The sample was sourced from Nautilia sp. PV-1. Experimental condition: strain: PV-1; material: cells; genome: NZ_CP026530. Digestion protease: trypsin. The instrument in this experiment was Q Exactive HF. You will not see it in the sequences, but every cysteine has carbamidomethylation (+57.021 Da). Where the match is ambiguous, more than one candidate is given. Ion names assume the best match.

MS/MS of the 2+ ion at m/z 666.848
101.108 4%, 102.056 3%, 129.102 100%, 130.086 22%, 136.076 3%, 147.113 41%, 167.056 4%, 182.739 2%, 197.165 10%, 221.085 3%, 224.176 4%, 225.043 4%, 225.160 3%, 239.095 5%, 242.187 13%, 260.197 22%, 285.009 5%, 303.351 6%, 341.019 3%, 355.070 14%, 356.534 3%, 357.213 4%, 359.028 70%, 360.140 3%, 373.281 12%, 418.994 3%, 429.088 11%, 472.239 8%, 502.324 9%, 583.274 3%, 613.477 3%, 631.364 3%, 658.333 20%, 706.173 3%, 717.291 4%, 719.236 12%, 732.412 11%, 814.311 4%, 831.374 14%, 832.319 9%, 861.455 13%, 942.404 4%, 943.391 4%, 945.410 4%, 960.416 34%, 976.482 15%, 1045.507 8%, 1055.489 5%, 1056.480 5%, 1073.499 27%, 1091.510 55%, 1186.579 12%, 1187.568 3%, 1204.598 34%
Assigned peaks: {"y_1": 147.11, "y_2": 260.20, "y_3": 373.28, "y_4": 502.32, "y_5": 631.36, "y_6": 732.41, "y_7": 861.46, "y_8": 976.48, "y_9": 1091.51, "y_10": 1204.60, "b_2": 242.19, "b_3": 357.21, "b_4": 472.24, "b_7": 831.37, "b_8": 960.42, "b_9": 1073.50, "b_10": 1186.58, "y_1-H2O": 129.10, "y_1-NH3": 130.09, "y_10-NH3": 1187.57, "b_2-H2O": 224.18, "b_2-NH3": 225.16, "b_5-H2O": 583.27, "b_8-H2O": 942.40, "b_8-NH3": 943.39, "b_9-H2O": 1055.49, "b_9-NH3": 1056.48, "a_1": 101.11, "a_9": 1045.51, "prec-NH3²⁺": 658.33, "int ETE": 360.14, "Imm-E": 102.06}
Interpretation: KLDDETEELLK
Chance of being right: 99%
Chemical formula: C57H97N13O23 | Monoisotopic mass: 1331.6820 Da | Intensity explained: 74% | Protein match: ATP synthase subunit alpha (atpA, B9L7Y5) | Location: 477-487 | Stretches of unproven order: none